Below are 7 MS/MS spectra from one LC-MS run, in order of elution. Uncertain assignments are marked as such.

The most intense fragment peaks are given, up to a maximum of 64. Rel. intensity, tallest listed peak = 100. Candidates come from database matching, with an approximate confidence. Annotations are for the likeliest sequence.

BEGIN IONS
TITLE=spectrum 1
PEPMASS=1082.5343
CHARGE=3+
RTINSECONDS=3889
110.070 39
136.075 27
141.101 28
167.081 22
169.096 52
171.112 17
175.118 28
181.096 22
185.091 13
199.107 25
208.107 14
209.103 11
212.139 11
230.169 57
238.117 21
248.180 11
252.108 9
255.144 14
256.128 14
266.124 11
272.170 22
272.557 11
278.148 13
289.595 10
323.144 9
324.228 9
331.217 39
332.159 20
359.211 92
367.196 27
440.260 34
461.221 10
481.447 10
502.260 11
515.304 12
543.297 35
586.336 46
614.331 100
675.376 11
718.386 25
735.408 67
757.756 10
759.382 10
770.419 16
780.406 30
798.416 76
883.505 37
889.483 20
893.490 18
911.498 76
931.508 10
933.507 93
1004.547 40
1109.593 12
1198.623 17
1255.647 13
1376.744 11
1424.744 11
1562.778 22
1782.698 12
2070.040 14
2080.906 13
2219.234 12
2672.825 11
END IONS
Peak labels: 110.070 (H immonium), 136.075 (Y immonium), 141.101 (int AP-CO), 167.081 (int PS-H2O), 169.096 (int AP), 171.112 (int PT-CO), 175.118 (y1), 181.096 (int PT-H2O), 185.091 (int PS), 199.107 (int PT), 209.103 (int HA), 230.169 (intact tag), 238.117 (int PSA-H2O), 252.108 (int GGH), 255.144 (y2-NH3), 256.128 (int PSA), 266.124 (int GHA), 272.170 (y2), 323.144 (int AGGH), 331.217 (a1), 332.159 (int PAY), 359.211 (b1), 367.196 (int PTPA), 440.260 (y4), 515.304 (a3), 543.297 (b3), 586.336 (a4), 614.331 (b4), 718.386 (y7-NH3), 735.408 (y7), 770.419 (a6), 780.406 (b6-H2O), 798.416 (b6), 883.505 (a7), 893.490 (b7-H2O), 911.498 (b7), 933.507 (y9), 1004.547 (y10), 1109.593 (b9), 1198.623 (y12), 1255.647 (y13)
Peptide call: [TMT6plex]-EPSAPSIPTPAYQSS[Phospho]PAGGHAPTPPTPAPR 50% or [TMT6plex]-EPSAPSIPTPAY[Phospho]QSSPAGGHAPTPPTPAPR 15% or [TMT6plex]-EPSAPSIPTPAYQS[Phospho]SPAGGHAPTPPTPAPR 15% or [TMT6plex]-EPSAPSIPT[Phospho]PAYQSSPAGGHAPTPPTPAPR 5%

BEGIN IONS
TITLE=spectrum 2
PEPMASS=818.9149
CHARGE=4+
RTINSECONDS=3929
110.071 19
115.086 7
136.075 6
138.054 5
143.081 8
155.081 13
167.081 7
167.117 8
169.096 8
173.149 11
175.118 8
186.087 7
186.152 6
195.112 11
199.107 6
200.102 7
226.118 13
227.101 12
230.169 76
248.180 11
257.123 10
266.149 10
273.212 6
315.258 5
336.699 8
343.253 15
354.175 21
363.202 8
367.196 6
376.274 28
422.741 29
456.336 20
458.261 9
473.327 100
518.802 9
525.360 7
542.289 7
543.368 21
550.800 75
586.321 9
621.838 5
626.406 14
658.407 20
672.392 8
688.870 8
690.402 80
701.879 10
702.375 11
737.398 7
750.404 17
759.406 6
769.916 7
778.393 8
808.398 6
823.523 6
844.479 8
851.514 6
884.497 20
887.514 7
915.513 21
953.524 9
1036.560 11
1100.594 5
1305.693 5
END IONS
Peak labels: 200.102 (int GAA), 226.118 (int PGA), 230.169 (intact tag), 257.123 (int GAQ), 266.149 (int PPA), 315.258 (a1), 343.253 (b1), 354.175 (int PGAQ), 363.202 (int PPPA), 367.196 (int PPAT), 376.274 (y1), 456.336 (b2), 473.327 (y2), 525.360 (b3-H2O), 543.368 (b3), 626.406 (b4-CH4SO), 658.407 (y4), 672.392 (b4-H2O), 690.402 (b4), 759.406 (y13-H3PO4^2), 808.398 (y13^2), 844.479 (b6), 851.514 (b7-CH4SO), 884.497 (y6), 887.514 (a7), 915.513 (b7), 953.524 (y7-H3PO4), 1100.594 (b9)
Peptide call: [TMT6plex]-LLSM[Oxidation]PGAQGAAAAGSEPPPATTS[Phospho]PEGQPK[TMT6plex] 80%

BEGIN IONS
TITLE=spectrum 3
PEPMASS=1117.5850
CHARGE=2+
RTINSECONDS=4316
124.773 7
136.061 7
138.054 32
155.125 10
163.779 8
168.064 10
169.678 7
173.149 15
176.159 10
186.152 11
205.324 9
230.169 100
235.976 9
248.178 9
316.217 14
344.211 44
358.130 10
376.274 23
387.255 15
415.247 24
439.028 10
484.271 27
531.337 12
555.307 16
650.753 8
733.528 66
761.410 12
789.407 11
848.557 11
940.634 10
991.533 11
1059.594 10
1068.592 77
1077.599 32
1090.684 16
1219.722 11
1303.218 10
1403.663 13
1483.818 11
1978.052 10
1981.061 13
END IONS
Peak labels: 230.169 (intact tag), 316.217 (a1), 344.211 (b1), 376.274 (y1), 387.255 (a2), 415.247 (b2), 484.271 (b3-H3PO4), 555.307 (b4-H3PO4), 733.528 (y2), 789.407 (b6-H3PO4), 848.557 (y3), 1068.592 (p-H3PO4^2), 1090.684 (y5), 1219.722 (y6), 1403.663 (b11-H3PO4)
Peptide call: [TMT6plex]-NAS[Phospho]ASFQELEDK[TMT6plex]K[TMT6plex] 95%
Monoisotopic mass: 2233.1600 Da | Precursor error: -2.0 ppm | Backbone bonds with an ion: 7 of 12

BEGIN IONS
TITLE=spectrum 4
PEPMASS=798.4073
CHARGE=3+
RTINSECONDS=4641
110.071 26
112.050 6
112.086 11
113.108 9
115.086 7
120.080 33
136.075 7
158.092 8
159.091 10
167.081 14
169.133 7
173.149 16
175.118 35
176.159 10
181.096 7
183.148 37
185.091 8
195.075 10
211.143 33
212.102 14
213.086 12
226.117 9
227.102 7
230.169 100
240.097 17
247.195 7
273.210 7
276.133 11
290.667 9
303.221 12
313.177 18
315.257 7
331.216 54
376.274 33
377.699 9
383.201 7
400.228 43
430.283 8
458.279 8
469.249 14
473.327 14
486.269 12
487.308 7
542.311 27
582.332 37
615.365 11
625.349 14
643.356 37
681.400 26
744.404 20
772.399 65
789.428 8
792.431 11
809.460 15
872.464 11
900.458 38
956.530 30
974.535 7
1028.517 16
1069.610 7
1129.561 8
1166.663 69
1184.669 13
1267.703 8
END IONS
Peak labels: 112.086 (R-NH3 immonium), 120.080 (F immonium), 158.092 (y1-NH3), 175.118 (y1), 183.148 (int PL-CO), 211.143 (int PL), 212.102 (int PN), 226.117 (int PQ), 230.169 (intact tag), 276.133 (int FQ), 303.221 (a1), 331.216 (b1), 383.201 (y3-NH3), 400.228 (y3), 469.249 (y4-H3PO4), 486.269 (int PLFQ), 542.311 (b3), 582.332 (y5-H3PO4), 615.365 (a4), 625.349 (b4-H2O), 643.356 (b4), 681.400 (y6-H3PO4), 744.404 (a5), 772.399 (b5), 809.460 (y7-H3PO4), 872.464 (a6), 900.458 (b6), 956.530 (y8-H3PO4), 1028.517 (b7), 1069.610 (y9-H3PO4), 1129.561 (b8), 1166.663 (y10-H3PO4), 1267.703 (y11-H3PO4)
Peptide call: [TMT6plex]-TPNTEQQTPLFQVIS[Phospho]PQR 99%
Monoisotopic mass: 2392.1991 Da | Precursor error: +0.4 ppm | Backbone bonds with an ion: 9 of 17

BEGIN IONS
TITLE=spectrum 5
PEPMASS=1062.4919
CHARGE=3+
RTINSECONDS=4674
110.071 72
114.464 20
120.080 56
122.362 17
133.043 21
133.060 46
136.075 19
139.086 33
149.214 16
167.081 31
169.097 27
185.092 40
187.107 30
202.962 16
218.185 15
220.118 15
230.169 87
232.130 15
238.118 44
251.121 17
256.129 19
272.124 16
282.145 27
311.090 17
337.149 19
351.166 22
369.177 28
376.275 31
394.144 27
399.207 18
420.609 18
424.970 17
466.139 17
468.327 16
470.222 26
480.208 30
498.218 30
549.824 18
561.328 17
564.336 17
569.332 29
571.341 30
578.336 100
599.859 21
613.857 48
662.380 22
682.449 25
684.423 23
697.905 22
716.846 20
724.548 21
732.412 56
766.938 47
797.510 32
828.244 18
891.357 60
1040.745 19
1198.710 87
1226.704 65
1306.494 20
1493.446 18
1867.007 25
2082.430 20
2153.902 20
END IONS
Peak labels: 120.080 (F immonium), 133.043 (C(cam) immonium), 133.060 (y1), 230.169 (intact tag), 232.130 (y2), 238.118 (int SPA-H2O), 256.129 (int SPA), 272.124 (int SSP), 282.145 (int SPP), 369.177 (int SSPP), 394.144 (int FMD), 498.218 (int PPSSE), 549.824 (b9^2), 569.332 (b10-H2O^2), 578.336 (b10^2), 613.857 (b11^2), 662.380 (b12^2), 682.449 (b4-NH3), 697.905 (b13^2), 732.412 (b14-H3PO4^2), 1198.710 (a11), 1226.704 (b11)
Peptide call: [TMT6plex]-RLLSPAGSSGAPAS[Phospho]PAC[Carbamidomethyl]SSPPSSEFMDVN 75% or [TMT6plex]-RLLSPAGSSGAPASPAC[Carbamidomethyl]SS[Phospho]PPSSEFMDVN 5%

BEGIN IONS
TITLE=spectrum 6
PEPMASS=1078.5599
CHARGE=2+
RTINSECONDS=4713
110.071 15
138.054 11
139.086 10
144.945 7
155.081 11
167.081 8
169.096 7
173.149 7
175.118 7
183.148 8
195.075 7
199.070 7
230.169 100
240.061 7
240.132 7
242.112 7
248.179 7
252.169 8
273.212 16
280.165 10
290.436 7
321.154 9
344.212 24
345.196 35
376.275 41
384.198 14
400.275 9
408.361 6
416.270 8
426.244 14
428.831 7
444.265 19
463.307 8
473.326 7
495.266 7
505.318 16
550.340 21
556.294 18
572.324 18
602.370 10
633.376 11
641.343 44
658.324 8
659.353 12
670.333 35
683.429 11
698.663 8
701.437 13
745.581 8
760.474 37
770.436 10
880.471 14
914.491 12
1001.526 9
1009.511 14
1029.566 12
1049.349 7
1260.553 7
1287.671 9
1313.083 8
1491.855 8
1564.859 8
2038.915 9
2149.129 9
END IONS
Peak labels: 230.169 (intact tag), 345.196 (b1), 376.275 (y1), 416.270 (a2), 444.265 (b2), 463.307 (y2), 550.340 (y3), 572.324 (b3), 641.343 (b4-H3PO4), 760.474 (y5), 1029.566 (p-H3PO4^2)
Peptide call: [TMT6plex]-DVQS[Phospho]PGFLNEPLSSK[TMT6plex] 99%
Monoisotopic mass: 2155.0968 Da | Precursor error: +3.9 ppm | Backbone bonds with an ion: 7 of 14

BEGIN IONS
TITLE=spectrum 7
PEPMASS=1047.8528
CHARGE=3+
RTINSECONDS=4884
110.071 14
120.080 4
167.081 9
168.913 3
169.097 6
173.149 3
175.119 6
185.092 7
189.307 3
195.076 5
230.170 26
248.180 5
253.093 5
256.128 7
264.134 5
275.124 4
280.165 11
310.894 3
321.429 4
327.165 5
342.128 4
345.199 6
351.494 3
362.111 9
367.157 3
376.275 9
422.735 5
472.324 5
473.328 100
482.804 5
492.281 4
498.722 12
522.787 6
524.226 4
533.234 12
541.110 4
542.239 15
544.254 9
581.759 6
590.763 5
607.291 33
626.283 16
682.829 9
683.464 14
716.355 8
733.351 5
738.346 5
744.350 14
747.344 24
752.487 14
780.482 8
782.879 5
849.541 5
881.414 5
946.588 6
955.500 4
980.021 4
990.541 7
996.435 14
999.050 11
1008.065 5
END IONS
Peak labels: 110.071 (H immonium), 120.080 (F immonium), 167.081 (int SP-H2O), 169.097 (int PA), 185.092 (int SP), 230.170 (intact tag), 253.093 (int DH), 256.128 (int SPA), 275.124 (int HH), 345.199 (b1), 362.111 (int PPS[Phospho]), 376.275 (y1), 473.328 (y2), 498.722 (b6^2), 522.787 (y7^2), 533.234 (b7-H2O^2), 542.239 (b7^2), 581.759 (b8-H2O^2), 590.763 (b8^2), 607.291 (b3), 626.283 (b9^2), 682.829 (b10^2), 683.464 (y4), 716.355 (a4), 738.346 (b11-H2O^2), 744.350 (b4), 747.344 (b11^2), 752.487 (y5-H3PO4), 849.541 (y6-H3PO4), 881.414 (b5), 946.588 (y7-H3PO4), 996.435 (b6)
Peptide call: [TMT6plex]-DFDHHDSPALEVFTEQPPS[Phospho]PLPK[TMT6plex] 99%
Monoisotopic mass: 3140.5262 Da | Precursor error: +3.3 ppm | Backbone bonds with an ion: 14 of 22

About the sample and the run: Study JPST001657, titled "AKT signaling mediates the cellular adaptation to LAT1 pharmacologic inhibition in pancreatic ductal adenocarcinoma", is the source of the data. The sample under study is from Homo sapiens. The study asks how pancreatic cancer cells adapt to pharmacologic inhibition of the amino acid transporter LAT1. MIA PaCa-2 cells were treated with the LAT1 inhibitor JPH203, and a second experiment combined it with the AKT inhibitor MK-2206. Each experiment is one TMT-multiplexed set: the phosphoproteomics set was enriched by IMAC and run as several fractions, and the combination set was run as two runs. Cell lysates digested, labelled with tandem mass tags, phosphopeptides enriched by immobilized metal affinity chromatography (stepwise elution fractions); LC-MS/MS on a Q Exactive with MS2-based TMT quantitation. The digesting enzyme was trypsin. These spectra were measured on Q Exactive.